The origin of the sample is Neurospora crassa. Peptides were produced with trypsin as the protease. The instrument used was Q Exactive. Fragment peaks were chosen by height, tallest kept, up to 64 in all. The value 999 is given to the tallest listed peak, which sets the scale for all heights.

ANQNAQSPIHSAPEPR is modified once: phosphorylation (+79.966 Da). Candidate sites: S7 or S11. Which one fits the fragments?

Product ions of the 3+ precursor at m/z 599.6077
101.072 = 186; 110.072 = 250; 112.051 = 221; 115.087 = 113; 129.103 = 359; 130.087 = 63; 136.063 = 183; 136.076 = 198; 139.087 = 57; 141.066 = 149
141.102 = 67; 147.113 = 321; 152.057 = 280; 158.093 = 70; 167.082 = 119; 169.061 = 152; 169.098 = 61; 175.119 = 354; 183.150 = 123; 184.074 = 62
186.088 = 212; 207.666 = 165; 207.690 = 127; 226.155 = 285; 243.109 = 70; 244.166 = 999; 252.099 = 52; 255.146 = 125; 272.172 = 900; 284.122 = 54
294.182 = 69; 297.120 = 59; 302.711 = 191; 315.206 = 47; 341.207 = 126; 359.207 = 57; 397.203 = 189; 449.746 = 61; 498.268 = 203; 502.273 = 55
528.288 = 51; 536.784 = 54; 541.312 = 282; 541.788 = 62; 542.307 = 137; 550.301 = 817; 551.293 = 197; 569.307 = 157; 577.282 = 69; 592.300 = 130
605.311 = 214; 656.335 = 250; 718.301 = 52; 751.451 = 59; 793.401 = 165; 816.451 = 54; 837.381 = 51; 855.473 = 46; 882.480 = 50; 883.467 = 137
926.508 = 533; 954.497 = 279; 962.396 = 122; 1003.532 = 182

The assignment to S7 agrees with y7++ at 397.203, y6 at 656.335 and y9 at 1003.532, while the assignment to S11 does not. The answer is S7, corresponding to ANQNAQS[Phospho]PIHSAPEPR.

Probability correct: 99%
Matched peaks:
  175.119 y1
  272.172 y2
  498.268 y4
  569.307 y5
  656.335 y6
  793.401 y7
  397.203 y7++
  1003.532 y9
  502.273 y9++
  186.088 b2
  255.146 y2-NH3
  551.293 y5-H2O
  536.784 y10-H3PO4++
  169.061 b2-NH3
  297.120 b3-NH3
  158.093 a2
  101.072 immonium Q
  110.072 immonium H